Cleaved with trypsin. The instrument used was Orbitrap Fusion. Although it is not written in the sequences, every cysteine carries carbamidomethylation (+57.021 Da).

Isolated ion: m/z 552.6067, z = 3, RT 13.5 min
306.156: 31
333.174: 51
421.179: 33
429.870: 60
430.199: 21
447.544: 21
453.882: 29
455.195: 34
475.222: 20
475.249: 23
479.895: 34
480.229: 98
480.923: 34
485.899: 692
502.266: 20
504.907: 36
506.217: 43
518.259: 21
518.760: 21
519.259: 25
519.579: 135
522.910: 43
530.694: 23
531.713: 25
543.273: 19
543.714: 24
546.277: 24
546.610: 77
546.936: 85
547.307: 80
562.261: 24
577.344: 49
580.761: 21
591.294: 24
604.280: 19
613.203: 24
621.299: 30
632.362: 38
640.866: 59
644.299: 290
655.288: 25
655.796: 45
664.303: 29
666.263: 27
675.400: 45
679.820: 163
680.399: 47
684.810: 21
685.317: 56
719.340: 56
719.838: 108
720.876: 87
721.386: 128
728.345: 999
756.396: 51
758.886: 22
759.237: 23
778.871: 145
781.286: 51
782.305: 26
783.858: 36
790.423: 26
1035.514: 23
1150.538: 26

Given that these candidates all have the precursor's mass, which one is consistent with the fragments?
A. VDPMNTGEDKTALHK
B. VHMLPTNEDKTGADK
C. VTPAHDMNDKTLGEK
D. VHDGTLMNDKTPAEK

It's C: VTPAHDMNDKTLGEK. Matched b and y ions: 1 for A, 2 for B, 12 for C and 1 for D.

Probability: 0.99
Identified fragments: y13 2+ = 728.345; y13 3+ = 485.899; y11 2+ = 644.299; y12 2+ = 679.820; y14 2+ = 778.871; y14 3+ = 519.579; y13-NH3 2+ = 719.838; precursor-NH3 3+ = 546.936; y5 = 547.307; y13-H2O 2+ = 719.340; y3 = 333.174; y6 = 675.400; PAHD internal = 421.179; PAH internal = 306.156; b6 = 621.299; PAHDMN internal = 666.263; y10 = 1150.538; y7 = 790.423; y9 2+ 13C2 = 519.259; y9 = 1035.514; y9 2+ 13C = 518.760; y9 2+ = 518.259